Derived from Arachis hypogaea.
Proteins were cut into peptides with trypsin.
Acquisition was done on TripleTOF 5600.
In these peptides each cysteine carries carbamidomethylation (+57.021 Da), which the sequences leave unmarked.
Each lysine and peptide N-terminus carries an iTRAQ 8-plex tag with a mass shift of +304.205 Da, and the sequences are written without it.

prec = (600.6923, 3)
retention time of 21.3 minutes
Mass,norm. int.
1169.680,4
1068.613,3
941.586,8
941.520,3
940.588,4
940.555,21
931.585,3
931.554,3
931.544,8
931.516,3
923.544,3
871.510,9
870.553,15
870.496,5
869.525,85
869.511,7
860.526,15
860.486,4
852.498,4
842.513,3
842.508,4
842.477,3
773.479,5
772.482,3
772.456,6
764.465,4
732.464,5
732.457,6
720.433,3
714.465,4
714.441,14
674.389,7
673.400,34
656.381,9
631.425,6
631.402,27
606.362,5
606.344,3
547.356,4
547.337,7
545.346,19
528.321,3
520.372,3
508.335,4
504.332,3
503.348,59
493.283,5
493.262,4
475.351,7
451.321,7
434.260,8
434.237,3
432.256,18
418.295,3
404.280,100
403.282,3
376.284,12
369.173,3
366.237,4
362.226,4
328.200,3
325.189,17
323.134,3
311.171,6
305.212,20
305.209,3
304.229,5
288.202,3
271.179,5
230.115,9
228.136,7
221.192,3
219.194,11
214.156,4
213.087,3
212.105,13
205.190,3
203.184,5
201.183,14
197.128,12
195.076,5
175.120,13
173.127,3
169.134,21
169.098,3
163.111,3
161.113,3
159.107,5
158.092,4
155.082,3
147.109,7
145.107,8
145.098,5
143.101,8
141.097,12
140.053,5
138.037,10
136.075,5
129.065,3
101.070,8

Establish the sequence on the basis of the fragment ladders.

The precursor at m/z 600.6923 with charge 3+ has a neutral mass of 1799.055 Da.

y series from the C-terminal end, starting value H2O + H+ (19.018):
y1 175.120: +156.102 = R
y2 288.202: +113.082 = L/I
y4 432.256: +144.054 = tentatively G + S, order unknown
y5 545.346: +113.090 = L/I
y6 673.400: +128.054 = Q
y7 772.456: +99.056 = V
y8 869.525: +97.069 = P
y9 940.555: +71.030 = A
y10 1068.613: +128.058 = Q
y11 1169.680: +101.067 = T
Intact peptide (MH+) less the final y ion: 630.38 = a gap, left open

Beginning at a proton (1.007), read the b ions from the N-terminus:
b1 404.280: +403.273 = V with the terminal +304.21
b2 503.348: +99.068 = V
b3 631.402: +128.054 = Q
b4 732.457: +101.055 = T
b5 860.526: +128.069 = Q
b6 931.554: +71.028 = A

From these steps alone: VVQTQAPVQL(144.054 Da)LR. Each L may be isoleucine.

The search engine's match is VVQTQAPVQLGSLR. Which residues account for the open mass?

144.054 Da is GS, whose residues add up to 144.053.
Its calculated mass is 1799.057 Da, and the precursor gives 1799.055.

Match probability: 99%
Identified fragments: imm(Q) (101.070) | y1-NH3 (158.092) | AP internal (169.098) | PV-CO internal (169.134) | y1 (175.120) | PV internal (197.128) | QT-H2O internal (212.105) | VQ internal (228.136) | QT internal (230.115) | y2-NH3 (271.179) | y2 (288.202) | whole tag (305.212) | PVQ internal (325.189) | y6-H2O 2+ (328.200) | a1 (376.284) | b1 (404.280) | y4 (432.256) | a2 (475.351) | b2 (503.348) | y5-NH3 (528.321) | y5 (545.346) | b3 (631.402) | y6-NH3 (656.381) | y6 (673.400) | b4-H2O (714.441) | b4 (732.457) | y7 (772.456) | b5-H2O (842.508) | y8-NH3 (852.498) | b5 (860.526) | y8 (869.525) | y9-NH3 (923.544) | b6 (931.554) | y9 (940.555) | y10 (1068.613) | y11 (1169.680)